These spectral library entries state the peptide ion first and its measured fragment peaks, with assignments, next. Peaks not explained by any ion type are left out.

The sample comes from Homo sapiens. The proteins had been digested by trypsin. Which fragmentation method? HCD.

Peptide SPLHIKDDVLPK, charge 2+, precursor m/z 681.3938
110.072,"5" <imm(H)>
129.103,"10" <y1-H2O>
130.087,"3" <y1-NH3>
147.113,"10" <y1>
157.098,"4" <a2>
185.092,"5" <b2>
223.156,"3" <internal-LH-CO>
226.156,"14" <y2-H2O>
244.166,"100" <y2>
251.151,"5" <internal-LH>
280.167,"6" <b3-H2O>
298.176,"1" <b3>
357.250,"6" <y3>
407.239,"7" <a4>
417.227,"1" <b4-H2O>
435.237,"20" <b4>
456.318,"8" <y4>
503.274,"4" <b9++>
520.327,"6" <a5>
530.308,"1" <b5-H2O>
532.810,"18" <y9++>
548.320,"20" <b5>
559.819,"2" <b10++>
589.354,"7" <y10++>
637.881,"5" <y11++>
672.387,"5" <precursor-H2O++>
672.892,"6" <precursor-H2O++ iso1>
676.413,"2" <b6>
686.380,"4" <y6>
791.445,"3" <b7>
814.468,"13" <y7>
906.473,"13" <b8>
927.554,"12" <y8>
977.550,"2" <a9>
1005.539,"13" <b9>
1064.609,"11" <y9>
1090.623,"4" <a10>
1100.613,"2" <b10-H2O>
1118.623,"47" <b10>
1177.706,"1" <y10>
Confidence: 99%